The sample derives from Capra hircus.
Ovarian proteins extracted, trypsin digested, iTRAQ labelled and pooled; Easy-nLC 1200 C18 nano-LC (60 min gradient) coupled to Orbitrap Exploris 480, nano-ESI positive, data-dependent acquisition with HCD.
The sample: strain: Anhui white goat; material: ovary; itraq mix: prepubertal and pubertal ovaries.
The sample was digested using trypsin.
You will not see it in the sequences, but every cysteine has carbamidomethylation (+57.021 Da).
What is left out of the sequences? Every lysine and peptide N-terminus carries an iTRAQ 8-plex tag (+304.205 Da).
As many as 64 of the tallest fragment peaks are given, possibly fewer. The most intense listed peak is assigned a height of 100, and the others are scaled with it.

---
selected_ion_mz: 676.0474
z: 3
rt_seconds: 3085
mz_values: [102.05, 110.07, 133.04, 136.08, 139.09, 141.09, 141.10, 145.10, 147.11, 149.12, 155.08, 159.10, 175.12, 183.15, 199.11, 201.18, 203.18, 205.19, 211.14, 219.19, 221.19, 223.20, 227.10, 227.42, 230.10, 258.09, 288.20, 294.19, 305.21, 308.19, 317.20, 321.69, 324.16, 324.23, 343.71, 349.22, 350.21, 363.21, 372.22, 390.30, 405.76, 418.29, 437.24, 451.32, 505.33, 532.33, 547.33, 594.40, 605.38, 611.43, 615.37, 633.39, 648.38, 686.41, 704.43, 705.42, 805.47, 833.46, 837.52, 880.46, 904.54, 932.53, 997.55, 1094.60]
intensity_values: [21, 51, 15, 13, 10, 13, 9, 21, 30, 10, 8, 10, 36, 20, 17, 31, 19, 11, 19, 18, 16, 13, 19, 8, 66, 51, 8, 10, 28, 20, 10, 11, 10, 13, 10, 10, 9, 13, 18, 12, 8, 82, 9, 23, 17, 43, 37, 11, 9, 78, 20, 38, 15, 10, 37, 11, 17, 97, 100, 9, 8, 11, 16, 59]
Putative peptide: LNTAEVPCPEPILLR - high, 99%
PTMs: only the fixed ones; Theoretical neutral mass: 2025.1236 Da; Precursor mass error: -1.6 ppm; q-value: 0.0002; Protein match: Serine/threonine-protein kinase RIO1 (RIOK1, A0A8C2RI83); Taxon: Capra hircus; Precursor neutral mass: 2025.120 Da; Stretches of unproven order: P9-E10, P11-L13
Peak identities:
175.12 y1
288.20 y2
611.43 y5
837.52 y7
997.55 y8
1094.60 y9
418.29 b1
532.33 b2
633.39 b3
704.43 b4
833.46 b5
932.53 b6
594.40 y5-NH3
615.37 b3-H2O
686.41 b4-H2O
390.30 a1
605.38 a3
805.47 a5
183.15 int. PI-CO
199.11 int. PE-CO
211.14 int. PI
227.10 int. PE
230.10 int. PC-CO
258.09 int. PC
324.16 int. PEP
324.23 int. PIL
437.24 int. PEPI
102.05 E immonium
133.04 C(cam) immonium